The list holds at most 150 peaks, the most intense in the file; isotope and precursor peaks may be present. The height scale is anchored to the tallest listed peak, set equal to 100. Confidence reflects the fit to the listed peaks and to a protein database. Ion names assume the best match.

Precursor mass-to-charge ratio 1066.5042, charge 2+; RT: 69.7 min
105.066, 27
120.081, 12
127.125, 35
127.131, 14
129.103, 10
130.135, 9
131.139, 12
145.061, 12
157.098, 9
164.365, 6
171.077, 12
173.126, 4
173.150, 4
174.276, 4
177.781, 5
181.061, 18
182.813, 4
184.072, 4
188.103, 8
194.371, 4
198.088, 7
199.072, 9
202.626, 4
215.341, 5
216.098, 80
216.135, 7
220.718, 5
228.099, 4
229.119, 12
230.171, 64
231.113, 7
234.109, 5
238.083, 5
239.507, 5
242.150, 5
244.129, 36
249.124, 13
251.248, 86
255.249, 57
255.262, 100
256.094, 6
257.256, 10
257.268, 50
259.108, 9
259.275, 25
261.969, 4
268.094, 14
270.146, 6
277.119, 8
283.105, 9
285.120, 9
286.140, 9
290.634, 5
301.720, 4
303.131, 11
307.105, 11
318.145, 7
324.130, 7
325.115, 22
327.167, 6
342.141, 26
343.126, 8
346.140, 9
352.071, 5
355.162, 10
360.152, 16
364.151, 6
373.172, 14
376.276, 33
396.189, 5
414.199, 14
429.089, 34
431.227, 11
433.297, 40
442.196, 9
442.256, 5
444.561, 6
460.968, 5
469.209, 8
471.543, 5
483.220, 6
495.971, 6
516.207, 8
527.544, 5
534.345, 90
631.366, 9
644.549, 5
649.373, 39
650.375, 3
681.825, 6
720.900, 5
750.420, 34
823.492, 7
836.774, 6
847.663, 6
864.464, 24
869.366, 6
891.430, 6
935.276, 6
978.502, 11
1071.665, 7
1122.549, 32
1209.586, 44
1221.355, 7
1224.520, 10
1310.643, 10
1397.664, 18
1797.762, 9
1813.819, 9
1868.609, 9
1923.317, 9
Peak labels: y1+ +K(tmt) 376.28, y2+ +G 433.30, y3+ +T 534.35, y4+ +D 649.37, y5+ +T 750.42, y6+ +N 864.46, y7+ +N 978.50, y10+ +SGS 1209.59, y11+ +T 1310.64, y12+ +S 1397.66, b2+ +SQ 216.10, b3+ +S 303.13, b4+ +G 360.15, y4-H2O+ 631.37, b2-H2O+ 198.09, b2-NH3+ 199.07, b3-H2O+ 285.12, b4-H2O+ 342.14, b4-NH3+ 343.13, b5-NH3+ 442.20, a2+ 188.10, int. SGV 244.13, int. GVE 286.14, int. EFS-H2O 346.14, int. EFS 364.15, int. SGVE 373.17, immonium F 120.08, intact tag 230.17, reporter ion 127.13, reporter ion 127.13, reporter ion 130.14, reporter ion 131.14, y4+ M+1 650.38
Top hit: SQSGVEFSTSGSNNTDTGK(tmt) (confidence 99%)
Modified residues: a TMT 6/10/11-plex tag on K19; Molecular formula: C83[13C]4H139N24[15N]O37; Matched intensity: 45%; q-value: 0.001; Source protein: Non-selective voltage-gated ion channel VDAC3 (A0A3Q2EEF7); Protein's organism: Cyprinodon variegatus

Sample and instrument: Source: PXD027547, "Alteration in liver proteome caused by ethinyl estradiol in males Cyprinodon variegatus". The sample derives from Cyprinodon variegatus. Sample conditions: run type: fraction series; material: liver; sex: male; TMT mix: 5 ethinyl estradiol 100 ng/L pools and 5 solvent control (DMSO) pools; time: 7 days exposure. Enzyme used for proteolysis: trypsin. The instrument was LTQ Orbitrap Elite.